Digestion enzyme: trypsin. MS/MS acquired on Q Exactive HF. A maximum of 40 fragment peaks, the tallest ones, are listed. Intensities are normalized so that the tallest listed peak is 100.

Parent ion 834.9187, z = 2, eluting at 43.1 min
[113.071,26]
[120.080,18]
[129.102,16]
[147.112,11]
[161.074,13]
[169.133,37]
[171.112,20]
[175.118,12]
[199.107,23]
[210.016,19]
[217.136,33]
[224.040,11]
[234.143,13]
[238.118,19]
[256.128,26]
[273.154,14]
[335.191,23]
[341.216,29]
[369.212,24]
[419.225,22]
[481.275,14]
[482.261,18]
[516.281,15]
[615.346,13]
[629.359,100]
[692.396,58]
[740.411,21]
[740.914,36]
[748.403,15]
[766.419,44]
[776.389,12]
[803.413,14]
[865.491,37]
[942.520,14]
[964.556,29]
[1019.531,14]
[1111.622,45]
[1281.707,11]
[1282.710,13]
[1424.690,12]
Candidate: LMGGSGFAQQPLFTSK (fairly confident)
PTMs: none
Elemental formula: C75H117N19O22S
Calculated monoisotopic mass: 1667.8341 Da
Intensity explained: 21%
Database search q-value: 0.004
Order taken from the database: L1-M2, G3-Q10, P11-L12
Matched peaks:
[113.071,26] "?"
[120.080,18] "imm. F"
[129.102,16] "y1-H2O"
[147.112,11] "y1"
[161.074,13] "?"
[169.133,37] "?"
[171.112,20] "?"
[175.118,12] "?"
[199.107,23] "?"
[210.016,19] "?"
[217.136,33] "a2"
[224.040,11] "?"
[234.143,13] "y2"
[238.118,19] "?"
[256.128,26] "?"
[273.154,14] "?"
[335.191,23] "y3"
[341.216,29] "?"
[369.212,24] "?"
[419.225,22] "?"
[481.275,14] "?"
[482.261,18] "y4"
[516.281,15] "?"
[615.346,13] "?"
[629.359,100] "?"
[692.396,58] "y6"
[740.411,21] "?"
[740.914,36] "?"
[748.403,15] "?"
[766.419,44] "?"
[776.389,12] "?"
[803.413,14] "?"
[865.491,37] "?"
[942.520,14] "?"
[964.556,29] "?"
[1019.531,14] "?"
[1111.622,45] "?"
[1281.707,11] "?"
[1282.710,13] "?"
[1424.690,12] "y14"